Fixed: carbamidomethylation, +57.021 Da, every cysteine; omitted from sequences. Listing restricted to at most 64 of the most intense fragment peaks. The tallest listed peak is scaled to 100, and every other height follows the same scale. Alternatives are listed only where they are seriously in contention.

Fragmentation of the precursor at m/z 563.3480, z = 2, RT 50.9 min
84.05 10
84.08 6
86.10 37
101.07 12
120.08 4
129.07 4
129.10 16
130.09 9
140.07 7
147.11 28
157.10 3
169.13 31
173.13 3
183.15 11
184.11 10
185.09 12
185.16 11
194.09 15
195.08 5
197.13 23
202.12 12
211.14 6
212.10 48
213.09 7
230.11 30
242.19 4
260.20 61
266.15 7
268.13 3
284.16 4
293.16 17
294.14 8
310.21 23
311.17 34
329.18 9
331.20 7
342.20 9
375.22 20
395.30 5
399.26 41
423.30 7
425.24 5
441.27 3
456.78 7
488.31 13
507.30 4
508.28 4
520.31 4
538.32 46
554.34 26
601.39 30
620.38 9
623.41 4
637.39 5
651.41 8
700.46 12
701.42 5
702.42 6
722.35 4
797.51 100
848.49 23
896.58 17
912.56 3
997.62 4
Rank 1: QTVPVLIDIK
Match probability: 99%
Modifications: none | Chemical formula: C52H92N12O15 | Monoisotopic mass: 1124.6805 Da | Error: +0.8 ppm | Intensity explained: 81% | Measured neutral mass: 1124.681 Da | Order not fixed by the main ion series: none
What each peak is: Q-NH3 immonium (84.05), K-NH3 immonium (84.08), L/I immonium (86.10), a1 (101.07), y1-H2O (129.10), y1-NH3 (130.09), y1 (147.11), internal-VP-CO (169.13), internal-VP (197.13), a2 (202.12), b2-H2O (212.10), b2-NH3 (213.09), b2 (230.11), y2-H2O (242.19), y2 (260.20), internal-PVL (310.21), b3-H2O (311.17), b3 (329.18), internal-LID (342.20), y3 (375.22), y7^2+ (399.26), internal-PVLI (423.30), internal-VLID (441.27), y4 (488.31), b5-H2O (507.30), b5-NH3 (508.28), internal-PVLID (538.32), p-H2O^2+ (554.34), y5 (601.39), b6-H2O (620.38), internal-PVLIDI (651.41), y6 (700.46), y7 (797.51), b8-H2O (848.49), y8 (896.58), y9 (997.62)

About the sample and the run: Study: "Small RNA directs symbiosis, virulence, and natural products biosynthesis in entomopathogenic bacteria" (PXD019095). The biological material was derived from Photorhabdus laumondii. Peptides were generated by digestion with trypsin. Analysis was carried out on Q Exactive.